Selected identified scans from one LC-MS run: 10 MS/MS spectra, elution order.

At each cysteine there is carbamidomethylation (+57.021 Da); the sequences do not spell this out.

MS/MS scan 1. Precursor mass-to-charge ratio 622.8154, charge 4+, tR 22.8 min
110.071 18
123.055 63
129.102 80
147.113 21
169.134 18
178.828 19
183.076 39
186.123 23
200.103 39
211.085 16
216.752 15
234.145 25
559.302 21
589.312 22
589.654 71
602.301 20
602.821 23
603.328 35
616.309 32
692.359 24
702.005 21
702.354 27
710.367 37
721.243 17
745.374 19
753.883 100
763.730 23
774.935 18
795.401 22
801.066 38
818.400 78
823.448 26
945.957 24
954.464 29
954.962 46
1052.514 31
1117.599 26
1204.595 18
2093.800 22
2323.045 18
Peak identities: 147.113 -> y1 +K, 234.145 -> y2 +S, 1117.599 -> y9, 559.302 -> y9 2+, 602.821 -> y10 2+ +S, 710.367 -> y12 2+ +SQ, 753.883 -> y13 2+ +S, 818.400 -> y14 2+ +E, 954.464 -> y17 2+ +SGQ, 1052.514 -> y19 2+ +PV, 702.005 -> y19 3+, 763.730 -> y21 3+ +GK, 200.103 -> b2 +AQ, 129.102 -> y1-H2O, 745.374 -> y13-NH3 2+, 945.957 -> y17-NH3 2+, 183.076 -> b2-NH3, 186.123 -> internal GK, 954.962 -> y17 2+ iso1
Ranked matches:
1) AQGKPVSGQESSQSPYERQPLSK (strong)
Modified residues: none
Calculated mass: 2487.2354 Da
Taxon: Mus musculus
Measured neutral mass: 2487.232 Da
Order not fixed by the main ion series: A1-Q2, G3-K4, P5-V6, S7-Q9, S12-Q13, P15-L21

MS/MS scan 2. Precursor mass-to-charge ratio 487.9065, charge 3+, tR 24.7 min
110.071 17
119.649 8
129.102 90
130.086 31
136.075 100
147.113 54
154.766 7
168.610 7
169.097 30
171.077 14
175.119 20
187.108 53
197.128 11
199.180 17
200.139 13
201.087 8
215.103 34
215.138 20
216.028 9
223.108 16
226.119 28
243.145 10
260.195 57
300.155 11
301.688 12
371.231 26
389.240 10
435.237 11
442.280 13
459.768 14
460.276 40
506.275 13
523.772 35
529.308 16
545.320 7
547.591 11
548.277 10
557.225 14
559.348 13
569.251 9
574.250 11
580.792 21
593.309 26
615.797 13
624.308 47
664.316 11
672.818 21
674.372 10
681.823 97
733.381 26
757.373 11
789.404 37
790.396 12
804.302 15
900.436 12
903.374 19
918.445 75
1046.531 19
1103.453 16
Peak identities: 147.113 -> y1 +K, 260.195 -> y2 +L, 389.240 -> y3 +E, 460.276 -> y4 +A, 559.348 -> y5 +V, 674.372 -> y6 +D, 789.404 -> y7 +D, 918.445 -> y8 +E, 1046.531 -> y9 +K, 523.772 -> y9 2+, 580.792 -> y10 2+ +N, 624.308 -> y11 2+ +S, 681.823 -> y12 2+ +D, 215.103 -> b2 +VD, 903.374 -> b8, 129.102 -> y1-H2O, 130.086 -> y1-NH3, 371.231 -> y3-H2O, 900.436 -> y8-H2O, 615.797 -> y11-NH3 2+, 672.818 -> y12-H2O 2+, 187.108 -> a2, 201.087 -> internal AE, 243.145 -> internal NK, 300.155 -> internal VAE
Ranked matches:
1) VDSNKEDDVAELK (very strong)
Modified residues: none
Calculated mass: 1460.6995 Da
Measured neutral mass: 1460.698 Da
Order not fixed by the main ion series: none

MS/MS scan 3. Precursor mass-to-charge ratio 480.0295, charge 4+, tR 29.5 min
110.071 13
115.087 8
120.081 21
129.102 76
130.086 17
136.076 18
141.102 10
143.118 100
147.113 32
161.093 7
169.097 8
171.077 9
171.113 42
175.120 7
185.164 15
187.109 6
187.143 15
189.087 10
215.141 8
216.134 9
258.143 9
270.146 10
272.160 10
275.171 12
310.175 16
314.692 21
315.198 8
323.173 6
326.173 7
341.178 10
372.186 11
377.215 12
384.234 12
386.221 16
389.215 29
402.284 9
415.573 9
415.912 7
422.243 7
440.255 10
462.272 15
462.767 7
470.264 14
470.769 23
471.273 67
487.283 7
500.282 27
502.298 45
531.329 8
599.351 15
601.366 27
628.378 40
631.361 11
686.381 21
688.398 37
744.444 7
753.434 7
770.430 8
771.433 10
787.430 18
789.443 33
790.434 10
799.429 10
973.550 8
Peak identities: 147.113 -> y1 +K, 402.284 -> y3 +VR, 531.329 -> y4 +E, 628.378 -> y5 +P, 314.692 -> y5 2+, 973.550 -> y8 +PFT, 487.283 -> y8 2+, 129.102 -> y1-H2O, 130.086 -> y1-NH3, 599.351 -> y10-NH3 2+, 799.429 -> b7-NH3, 120.081 -> immonium F
Ranked matches:
1) KFSKPDLKPFTPEVRK (strong)
Modified residues: none
Calculated mass: 1916.0884 Da
Taxon: Mus musculus
Measured neutral mass: 1916.089 Da
Order not fixed by the main ion series: K1-K8, P9-T11, V14-R15

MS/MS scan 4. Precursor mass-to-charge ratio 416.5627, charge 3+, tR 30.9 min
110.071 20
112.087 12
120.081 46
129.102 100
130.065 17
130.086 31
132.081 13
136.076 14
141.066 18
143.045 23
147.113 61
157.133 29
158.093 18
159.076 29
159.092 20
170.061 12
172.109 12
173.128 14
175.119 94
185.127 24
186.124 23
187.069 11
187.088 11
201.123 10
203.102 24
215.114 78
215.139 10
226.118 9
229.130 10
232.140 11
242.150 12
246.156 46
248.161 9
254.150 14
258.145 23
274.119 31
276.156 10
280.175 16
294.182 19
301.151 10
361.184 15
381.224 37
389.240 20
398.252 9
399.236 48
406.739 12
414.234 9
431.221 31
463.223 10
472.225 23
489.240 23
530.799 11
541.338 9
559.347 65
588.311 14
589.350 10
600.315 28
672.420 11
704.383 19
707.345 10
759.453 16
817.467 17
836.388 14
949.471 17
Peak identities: 175.119 -> y1 +R, 246.156 -> y2 +A, 361.184 -> y3 +D, 489.240 -> y4 +Q, 707.345 -> y6 +FA, 836.388 -> y7 +E, 949.471 -> y8 +L, 541.338 -> b5, 158.093 -> y1-NH3, 229.130 -> y2-NH3, 112.087 -> immonium R-NH3, 120.081 -> immonium F
Ranked matches:
1) LGKLEFAQDAR (very strong)
Modified residues: none
Calculated mass: 1246.6670 Da
Taxon: Mus musculus
Measured neutral mass: 1246.666 Da
Order not fixed by the main ion series: L1-K3, F6-A7

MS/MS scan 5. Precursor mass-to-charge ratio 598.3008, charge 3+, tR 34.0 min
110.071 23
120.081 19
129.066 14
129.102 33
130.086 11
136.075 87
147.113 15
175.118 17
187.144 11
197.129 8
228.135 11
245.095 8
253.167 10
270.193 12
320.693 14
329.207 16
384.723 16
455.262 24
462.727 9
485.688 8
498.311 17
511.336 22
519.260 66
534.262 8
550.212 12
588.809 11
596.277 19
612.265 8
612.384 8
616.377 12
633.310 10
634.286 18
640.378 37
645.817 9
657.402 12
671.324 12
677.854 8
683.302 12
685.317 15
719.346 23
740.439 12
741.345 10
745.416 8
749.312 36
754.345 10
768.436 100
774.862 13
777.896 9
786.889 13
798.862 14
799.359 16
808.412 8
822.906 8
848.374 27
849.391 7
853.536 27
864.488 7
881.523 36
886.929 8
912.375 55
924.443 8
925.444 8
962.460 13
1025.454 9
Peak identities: 147.113 -> y1 +K, 519.260 -> y4 +PM(+15.99)Q, 634.286 -> y5 +D, 749.312 -> y6 +D, 912.375 -> y7 +Y, 1025.454 -> y8 +I, 270.193 -> b2 +IR, 511.336 -> b4 +LQ, 640.378 -> b5 +E, 320.693 -> b5 2+, 768.436 -> b6 +Q, 384.723 -> b6 2+, 881.523 -> b7 +I, 129.102 -> y1-H2O, 130.086 -> y1-NH3, 455.262 -> y4-CH4SO, 685.317 -> y6-CH4SO, 848.374 -> y7-CH4SO, 253.167 -> b2-NH3, 864.488 -> b7-NH3, 612.384 -> a5, 740.439 -> a6, 245.095 -> internal PM(+15.99), 136.075 -> immonium Y
Ranked matches:
1) IRLQEQIYDDPM(+15.99)QK (very strong)
Modified residues: oxidation on M12
Calculated mass: 1791.8825 Da
Taxon: Mus musculus
Measured neutral mass: 1791.881 Da
Order not fixed by the main ion series: I1-R2, L3-Q4, P11-Q13

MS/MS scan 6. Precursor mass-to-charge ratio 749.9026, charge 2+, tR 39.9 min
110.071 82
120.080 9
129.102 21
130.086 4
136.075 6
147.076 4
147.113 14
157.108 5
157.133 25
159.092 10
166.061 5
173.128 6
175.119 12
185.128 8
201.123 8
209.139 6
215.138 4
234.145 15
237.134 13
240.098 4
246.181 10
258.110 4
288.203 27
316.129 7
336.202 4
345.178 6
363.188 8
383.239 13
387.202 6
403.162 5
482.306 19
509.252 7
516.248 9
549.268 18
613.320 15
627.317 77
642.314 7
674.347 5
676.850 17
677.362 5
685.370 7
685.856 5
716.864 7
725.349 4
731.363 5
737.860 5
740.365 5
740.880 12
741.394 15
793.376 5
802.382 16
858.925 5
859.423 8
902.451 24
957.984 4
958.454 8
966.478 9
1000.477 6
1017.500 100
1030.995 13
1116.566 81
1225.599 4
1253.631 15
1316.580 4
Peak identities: 147.113 -> y1 +K, 246.181 -> y2 +V, 383.239 -> y3 +H, 482.306 -> y4 +V, 642.314 -> b5, 1017.500 -> b8 +FID, 509.252 -> b8 2+, 1116.566 -> b9 +V, 1253.631 -> b10 +H, 627.317 -> b10 2+, 676.850 -> b11 2+ +V, 129.102 -> y1-H2O, 130.086 -> y1-NH3, 1000.477 -> b8-NH3, 741.394 -> p-NH3 2+, 209.139 -> internal VH-CO, 237.134 -> internal VH, 336.202 -> internal VHV, 110.071 -> immonium H, 120.080 -> immonium F
Ranked matches:
1) RENLEFIDVHVK (strong)
Modified residues: none
Calculated mass: 1497.7940 Da
Taxon: Mus musculus
Measured neutral mass: 1497.791 Da
Order not fixed by the main ion series: R1-E5, F6-D8

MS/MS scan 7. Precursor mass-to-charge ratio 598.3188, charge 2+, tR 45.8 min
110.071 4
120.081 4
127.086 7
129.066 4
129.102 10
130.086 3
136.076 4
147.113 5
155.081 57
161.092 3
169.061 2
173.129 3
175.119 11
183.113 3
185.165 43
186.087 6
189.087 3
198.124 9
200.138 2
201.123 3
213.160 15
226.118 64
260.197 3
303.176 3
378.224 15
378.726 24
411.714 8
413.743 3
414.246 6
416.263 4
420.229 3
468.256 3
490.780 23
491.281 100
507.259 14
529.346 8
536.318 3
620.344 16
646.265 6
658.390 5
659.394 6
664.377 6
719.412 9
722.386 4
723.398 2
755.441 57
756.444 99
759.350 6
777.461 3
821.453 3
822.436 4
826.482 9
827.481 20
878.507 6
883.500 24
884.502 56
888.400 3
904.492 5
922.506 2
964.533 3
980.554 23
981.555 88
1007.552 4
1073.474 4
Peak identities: 175.119 -> y1 +R, 536.318 -> y4 +FLT, 664.377 -> y5 +Q, 777.461 -> y6 +I, 878.507 -> y7 +T, 1007.552 -> y8 +E, 189.087 -> b2 +TS, 161.092 -> a2, 120.081 -> immonium F
Ranked matches:
1) TSETIQFLTR (strong)
Modified residues: none
Calculated mass: 1194.6245 Da
Taxon: Mus musculus
Measured neutral mass: 1194.623 Da
Order not fixed by the main ion series: T1-S2, F7-T9
Looks chimeric with: IVPGAPELLQR (2+, m/z 596.85): 213.160 -> b2, 303.176 -> y2, 416.263 -> y3, 529.346 -> y4, 658.390 -> y5, 755.441 -> y6, 826.482 -> y7, 883.500 -> y8, 980.554 -> y9

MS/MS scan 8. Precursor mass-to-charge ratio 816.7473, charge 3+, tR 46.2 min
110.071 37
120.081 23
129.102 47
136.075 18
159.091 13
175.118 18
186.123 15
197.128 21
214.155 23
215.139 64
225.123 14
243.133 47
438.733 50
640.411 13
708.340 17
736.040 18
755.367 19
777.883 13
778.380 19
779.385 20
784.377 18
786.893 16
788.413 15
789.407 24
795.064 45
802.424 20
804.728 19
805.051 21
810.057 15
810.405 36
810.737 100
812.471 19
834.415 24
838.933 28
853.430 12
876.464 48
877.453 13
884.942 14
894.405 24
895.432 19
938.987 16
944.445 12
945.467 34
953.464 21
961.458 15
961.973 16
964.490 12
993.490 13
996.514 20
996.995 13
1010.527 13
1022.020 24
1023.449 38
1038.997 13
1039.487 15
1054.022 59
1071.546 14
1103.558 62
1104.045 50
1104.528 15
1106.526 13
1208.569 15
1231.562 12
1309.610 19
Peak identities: 175.118 -> y1 +R, 876.464 -> y8, 438.733 -> y8 2+, 1106.526 -> y10 +DD, 788.413 -> y14 2+, 838.933 -> y15 2+ +T, 938.987 -> y17 2+ +SI, 996.514 -> y18 2+ +D, 1054.022 -> y19 2+ +D, 1103.558 -> y20 2+ +V, 736.040 -> y20 3+, 243.133 -> b2 +EL, 786.893 -> b14 2+, 1022.020 -> b18 2+, 225.123 -> b2-H2O, 777.883 -> b14-H2O 2+, 778.380 -> b14-NH3 2+, 215.139 -> a2, 810.737 -> p-H2O 3+
Ranked matches:
1) ELVDDSITNVKKDDPM(+15.99)LLSSGR (strong)
Modified residues: oxidation on M16
Calculated mass: 2447.2214 Da
Taxon: Mus musculus
Measured neutral mass: 2447.220 Da
Order not fixed by the main ion series: E1-L2, S6-I7, N9-K12, P15-L18, S19-G21

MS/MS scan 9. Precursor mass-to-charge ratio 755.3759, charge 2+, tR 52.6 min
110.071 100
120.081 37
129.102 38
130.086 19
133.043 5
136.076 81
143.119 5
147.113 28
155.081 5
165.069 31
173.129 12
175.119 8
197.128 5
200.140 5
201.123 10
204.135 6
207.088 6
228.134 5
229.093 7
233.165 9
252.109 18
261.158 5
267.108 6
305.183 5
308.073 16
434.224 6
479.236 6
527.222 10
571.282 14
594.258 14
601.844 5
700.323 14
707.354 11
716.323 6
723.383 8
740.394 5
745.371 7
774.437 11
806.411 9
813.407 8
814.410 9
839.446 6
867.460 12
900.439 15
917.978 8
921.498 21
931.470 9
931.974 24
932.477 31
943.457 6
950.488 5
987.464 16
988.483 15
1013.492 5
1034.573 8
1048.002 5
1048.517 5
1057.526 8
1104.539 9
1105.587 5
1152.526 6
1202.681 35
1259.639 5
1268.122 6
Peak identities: 147.113 -> y1 +K, 774.437 -> y7, 921.498 -> y8 +F, 1202.681 -> y11 +PAI, 601.844 -> y11 2+, 308.073 -> b2 +M(+15.99)C, 129.102 -> y1-H2O, 130.086 -> y1-NH3, 120.081 -> immonium F, 133.043 -> immonium C(cam)
Ranked matches:
1) M(+15.99)CPAIFAQEVSLK (strong)
Modified residues: oxidation on M1
Calculated mass: 1508.7367 Da
Measured neutral mass: 1508.737 Da
Order not fixed by the main ion series: M1-C2, P3-I5, A7-L12

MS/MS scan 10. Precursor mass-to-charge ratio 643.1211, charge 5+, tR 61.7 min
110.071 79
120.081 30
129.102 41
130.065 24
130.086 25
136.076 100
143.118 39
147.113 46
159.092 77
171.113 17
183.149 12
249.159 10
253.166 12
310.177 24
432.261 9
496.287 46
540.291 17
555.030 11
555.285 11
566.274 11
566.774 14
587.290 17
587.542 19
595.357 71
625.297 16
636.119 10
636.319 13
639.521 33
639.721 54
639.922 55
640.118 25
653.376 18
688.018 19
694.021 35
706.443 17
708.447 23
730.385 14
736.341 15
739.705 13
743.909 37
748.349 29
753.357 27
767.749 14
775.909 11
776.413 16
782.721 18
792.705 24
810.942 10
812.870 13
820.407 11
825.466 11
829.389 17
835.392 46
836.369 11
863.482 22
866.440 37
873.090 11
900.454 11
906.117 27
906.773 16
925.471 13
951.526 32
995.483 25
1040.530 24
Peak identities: 147.113 -> y1 +K, 310.177 -> y2 +Y, 625.297 -> y4 +EW, 753.357 -> y5 +Q, 866.440 -> y6 +L, 995.483 -> y7 +E, 566.774 -> y8 2+ +H, 748.349 -> y11 2+ +FTD, 812.870 -> y12 2+ +E, 792.705 -> y18 3+, 835.392 -> y19 3+ +Q, 873.090 -> y20 3+ +L, 496.287 -> b4, 595.357 -> b5 +V, 708.447 -> b6 +L, 951.526 -> b8 +QD, 743.909 -> b12 2+, 1040.530 -> b17 2+, 694.021 -> b17 3+, 739.705 -> b18 3+ +H, 782.721 -> b19 3+ +E, 820.407 -> b20 3+ +L, 906.117 -> b22 3+ +QE, 129.102 -> y1-H2O, 130.086 -> y1-NH3, 736.341 -> y5-NH3, 253.166 -> b2-NH3, 639.521 -> p-H2O 5+, 639.721 -> p-NH3 5+, 110.071 -> immonium H, 120.081 -> immonium F, 136.076 -> immonium Y, 159.092 -> immonium W, 639.922 -> p-NH3 5+ iso1, 640.118 -> p-NH3 5+ iso2
Ranked matches:
1) LRPEVLQDLREHTEFTDHELQEWYK (very strong)
Modified residues: none
Calculated mass: 3210.5734 Da
Taxon: Mus musculus
Measured neutral mass: 3210.569 Da
Order not fixed by the main ion series: L1-E4, L9-H12, F15-D17

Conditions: Organisms in this study: Homo sapiens and Mus musculus. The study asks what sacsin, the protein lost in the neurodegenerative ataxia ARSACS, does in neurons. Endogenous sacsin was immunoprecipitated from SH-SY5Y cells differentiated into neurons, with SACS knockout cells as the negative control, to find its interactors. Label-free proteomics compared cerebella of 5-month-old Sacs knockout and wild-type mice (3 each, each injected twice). Sample conditions: strain: C57BL/6; material: cerebellum; genotype: Sacs knockout; extract: whole tissue lysate (8 M urea); method: Orbitrap Exploris 480. The proteins underwent trypsin digestion. Fragmentation = HCD.